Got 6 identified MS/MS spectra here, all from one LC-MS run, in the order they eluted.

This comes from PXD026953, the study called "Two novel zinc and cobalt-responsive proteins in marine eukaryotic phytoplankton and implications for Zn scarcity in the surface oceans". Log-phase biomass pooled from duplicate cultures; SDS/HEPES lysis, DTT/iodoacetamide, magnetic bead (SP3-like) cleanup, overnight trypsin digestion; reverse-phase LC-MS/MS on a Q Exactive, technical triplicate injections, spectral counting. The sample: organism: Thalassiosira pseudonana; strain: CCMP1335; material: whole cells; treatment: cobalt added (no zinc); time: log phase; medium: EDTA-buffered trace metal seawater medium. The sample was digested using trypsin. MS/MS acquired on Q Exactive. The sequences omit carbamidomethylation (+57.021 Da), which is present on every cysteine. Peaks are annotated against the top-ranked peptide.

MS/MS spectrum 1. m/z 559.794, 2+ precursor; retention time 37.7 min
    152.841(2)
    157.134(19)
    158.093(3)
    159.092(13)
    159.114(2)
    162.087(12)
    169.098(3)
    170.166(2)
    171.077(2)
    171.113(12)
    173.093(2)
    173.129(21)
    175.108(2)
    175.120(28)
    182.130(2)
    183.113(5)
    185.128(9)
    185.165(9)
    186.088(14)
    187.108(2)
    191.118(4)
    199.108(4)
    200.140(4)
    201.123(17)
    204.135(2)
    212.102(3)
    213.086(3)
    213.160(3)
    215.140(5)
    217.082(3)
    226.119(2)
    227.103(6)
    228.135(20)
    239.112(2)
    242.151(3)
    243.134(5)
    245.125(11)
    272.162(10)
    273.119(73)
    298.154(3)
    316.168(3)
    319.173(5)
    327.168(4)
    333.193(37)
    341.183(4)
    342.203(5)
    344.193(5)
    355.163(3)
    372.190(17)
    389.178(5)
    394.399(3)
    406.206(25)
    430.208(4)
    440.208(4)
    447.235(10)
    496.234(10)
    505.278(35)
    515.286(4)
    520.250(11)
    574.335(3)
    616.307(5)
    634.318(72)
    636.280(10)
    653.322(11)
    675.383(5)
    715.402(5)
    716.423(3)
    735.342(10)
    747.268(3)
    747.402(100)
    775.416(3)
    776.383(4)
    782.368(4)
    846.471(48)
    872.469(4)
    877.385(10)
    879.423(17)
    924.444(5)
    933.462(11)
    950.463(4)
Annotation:
158.093  y1-NH3
159.114  internal VS-CO
169.098  internal VS-H2O
175.120  y1
185.165  internal VL-CO
186.088  internal GQ
187.108  internal VS
200.140  internal QV-CO
213.160  internal VL
215.140  internal LE-CO
228.135  internal QV
243.134  internal LE
245.125  a3
273.119  b3
319.173  y3
342.203  internal VLE
344.193  a4
355.163  b4-NH3
372.190  b4
389.178  y4-NH3
406.206  y4
505.278  y5
616.307  y6-H2O
634.318  y6
747.402  y7
846.471  y8
Proposed peptide: SGQVLEVSGSR [near certain, 99%]
Chemical formula: C45H79N15O18
Intensity explained: 58%
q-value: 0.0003
Precursor neutral mass: 1117.573 Da

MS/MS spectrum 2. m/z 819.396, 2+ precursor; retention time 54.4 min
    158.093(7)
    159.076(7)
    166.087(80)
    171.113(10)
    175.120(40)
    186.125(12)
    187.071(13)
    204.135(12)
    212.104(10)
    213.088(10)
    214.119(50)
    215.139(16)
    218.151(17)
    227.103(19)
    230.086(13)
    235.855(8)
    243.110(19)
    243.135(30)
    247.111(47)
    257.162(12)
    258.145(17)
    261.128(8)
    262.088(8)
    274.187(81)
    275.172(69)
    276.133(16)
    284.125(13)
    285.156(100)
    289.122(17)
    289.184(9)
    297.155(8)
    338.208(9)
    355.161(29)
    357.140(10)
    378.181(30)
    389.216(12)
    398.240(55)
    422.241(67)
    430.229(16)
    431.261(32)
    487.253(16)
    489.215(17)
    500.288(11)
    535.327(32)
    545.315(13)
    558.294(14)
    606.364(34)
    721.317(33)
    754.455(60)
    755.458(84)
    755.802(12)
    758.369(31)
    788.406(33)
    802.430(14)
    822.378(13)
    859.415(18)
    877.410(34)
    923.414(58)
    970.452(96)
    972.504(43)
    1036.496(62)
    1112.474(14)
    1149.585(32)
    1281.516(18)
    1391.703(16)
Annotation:
214.119  internal GVG
218.151  y2
247.111  b2
257.162  y3-H2O
258.145  y3-NH3
275.172  y3
285.156  internal GVGA
297.155  b3-CH4SO
431.261  y5
489.215  b4
758.369  y8-CH4SO
822.378  y8
859.415  y9-CH4SO
923.414  y9
972.504  y10-CH4SO
1036.496  y10
1149.585  y11
1391.703  y13
Proposed peptide: VM[Oxidation]NQLLTEM[Oxidation]DGVGAK [very likely, 95%]
Chemical formula: C67H116N18O25S2
Intensity explained: 35%
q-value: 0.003
Precursor neutral mass: 1636.777 Da

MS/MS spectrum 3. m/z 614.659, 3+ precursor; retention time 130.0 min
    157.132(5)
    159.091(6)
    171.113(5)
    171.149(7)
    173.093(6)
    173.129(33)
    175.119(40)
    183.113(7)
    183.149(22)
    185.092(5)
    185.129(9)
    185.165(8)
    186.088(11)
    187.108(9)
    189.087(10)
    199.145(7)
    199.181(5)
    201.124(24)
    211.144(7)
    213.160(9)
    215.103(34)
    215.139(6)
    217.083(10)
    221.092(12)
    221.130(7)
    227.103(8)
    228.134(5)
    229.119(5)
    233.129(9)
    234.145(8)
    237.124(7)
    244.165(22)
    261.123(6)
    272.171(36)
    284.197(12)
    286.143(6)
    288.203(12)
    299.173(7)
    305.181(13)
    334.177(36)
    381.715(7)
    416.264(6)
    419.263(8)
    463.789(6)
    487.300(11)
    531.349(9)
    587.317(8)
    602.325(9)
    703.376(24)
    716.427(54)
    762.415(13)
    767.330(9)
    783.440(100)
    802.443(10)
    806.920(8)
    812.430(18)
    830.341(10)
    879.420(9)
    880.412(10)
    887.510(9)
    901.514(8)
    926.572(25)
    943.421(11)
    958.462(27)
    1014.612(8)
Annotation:
171.149  a2
175.119  y1
199.145  b2
416.264  y3
487.300  y4
602.325  y5
703.376  y6
802.443  y7
901.514  y8
Proposed peptide: VVGQDEAIEVVTDAIQR [near certain, 99%]
Chemical formula: C78H132N22O29
Intensity explained: 13%
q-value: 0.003
Precursor neutral mass: 1840.955 Da

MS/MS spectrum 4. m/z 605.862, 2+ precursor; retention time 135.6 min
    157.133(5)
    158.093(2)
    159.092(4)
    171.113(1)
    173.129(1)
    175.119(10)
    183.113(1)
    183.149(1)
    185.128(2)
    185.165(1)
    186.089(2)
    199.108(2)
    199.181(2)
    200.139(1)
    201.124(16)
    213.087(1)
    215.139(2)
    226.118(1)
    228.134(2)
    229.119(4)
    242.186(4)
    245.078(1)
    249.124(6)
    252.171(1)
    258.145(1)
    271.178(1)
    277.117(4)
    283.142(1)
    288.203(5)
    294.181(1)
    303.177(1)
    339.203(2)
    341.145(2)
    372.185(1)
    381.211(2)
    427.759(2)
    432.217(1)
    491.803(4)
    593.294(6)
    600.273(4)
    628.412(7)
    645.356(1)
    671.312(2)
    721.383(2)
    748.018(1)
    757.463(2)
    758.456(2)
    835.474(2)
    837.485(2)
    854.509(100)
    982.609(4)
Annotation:
158.093  y1-NH3
175.119  y1
200.139  internal NL-CO
201.124  a2
228.134  internal NL
229.119  b2
242.186  internal LK
271.178  y2-NH3
288.203  y2
339.203  b3-H2O
341.145  internal PEN
427.759  y7++
491.803  y8++
628.412  y5
757.463  y6
837.485  y7-NH3
854.509  y7
982.609  y8
Proposed peptide: DLKPENLLLR [near certain, 98%]
Chemical formula: C54H95N15O16
Intensity explained: 71%
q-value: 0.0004
Precursor neutral mass: 1209.709 Da

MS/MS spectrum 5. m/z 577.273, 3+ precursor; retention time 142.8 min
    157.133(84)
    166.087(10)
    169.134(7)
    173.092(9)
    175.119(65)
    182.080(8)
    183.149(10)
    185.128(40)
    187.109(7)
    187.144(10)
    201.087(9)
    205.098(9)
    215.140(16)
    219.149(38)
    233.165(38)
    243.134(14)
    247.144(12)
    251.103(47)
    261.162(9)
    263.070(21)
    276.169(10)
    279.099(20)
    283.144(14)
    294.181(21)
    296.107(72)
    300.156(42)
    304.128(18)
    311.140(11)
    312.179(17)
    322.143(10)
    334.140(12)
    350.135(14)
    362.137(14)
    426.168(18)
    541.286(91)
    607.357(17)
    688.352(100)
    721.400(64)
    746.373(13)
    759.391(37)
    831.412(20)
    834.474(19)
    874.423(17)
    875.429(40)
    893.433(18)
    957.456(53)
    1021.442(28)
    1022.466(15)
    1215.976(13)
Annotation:
157.133  a2
175.119  y1
185.128  b2
300.156  b3
312.179  y2
334.140  internal DAF
350.135  internal ADY
362.137  internal VM[Oxidation]D
426.168  internal DYF
541.286  y5
688.352  y6
759.391  y7
874.423  y8
957.456  y9-CH4SO
1021.442  y9
Proposed peptide: LADYFVM[Oxidation]DAFGTAHR [near certain, 99%]
Chemical formula: C78H112N20O23S
Intensity explained: 49%
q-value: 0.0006
Precursor neutral mass: 1728.797 Da

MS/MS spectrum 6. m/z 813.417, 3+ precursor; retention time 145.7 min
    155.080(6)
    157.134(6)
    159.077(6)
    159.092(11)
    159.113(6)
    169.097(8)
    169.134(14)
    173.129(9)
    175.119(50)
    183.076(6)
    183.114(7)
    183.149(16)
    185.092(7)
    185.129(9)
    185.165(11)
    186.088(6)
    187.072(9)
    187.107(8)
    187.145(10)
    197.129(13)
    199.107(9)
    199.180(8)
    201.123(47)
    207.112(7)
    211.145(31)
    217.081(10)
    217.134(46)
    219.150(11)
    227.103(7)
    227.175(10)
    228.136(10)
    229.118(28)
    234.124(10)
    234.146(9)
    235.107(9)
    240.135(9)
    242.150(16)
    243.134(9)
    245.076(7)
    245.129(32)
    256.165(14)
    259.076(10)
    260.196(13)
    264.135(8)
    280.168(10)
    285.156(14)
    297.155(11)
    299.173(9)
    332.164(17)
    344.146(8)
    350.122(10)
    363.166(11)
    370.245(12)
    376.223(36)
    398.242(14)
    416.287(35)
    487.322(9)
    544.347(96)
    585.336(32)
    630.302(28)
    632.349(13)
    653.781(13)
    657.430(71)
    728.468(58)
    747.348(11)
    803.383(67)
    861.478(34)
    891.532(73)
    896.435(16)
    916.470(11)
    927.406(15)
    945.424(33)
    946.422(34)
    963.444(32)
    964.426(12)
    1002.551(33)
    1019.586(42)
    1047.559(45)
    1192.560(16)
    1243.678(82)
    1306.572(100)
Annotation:
186.088  internal GAG
219.150  a2
228.136  internal AGV
242.150  internal AIG
260.196  y2
285.156  internal GAGV
299.173  internal IGAG
344.146  internal VED
363.166  internal QYA
416.287  y4
487.322  y5
544.347  y6
653.781  b13++
657.430  y7
728.468  y8
891.532  y9
945.424  b10-H2O
946.422  b10-H2O isotope
963.444  b10
1002.551  y10-NH3
1019.586  y10
1306.572  b13
Proposed peptide: FVFHGGSGSSVEDIQYAIGAGVIK [very likely, 90%]
Chemical formula: C111H168N28O34
Intensity explained: 41%
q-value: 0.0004
Precursor neutral mass: 2437.229 Da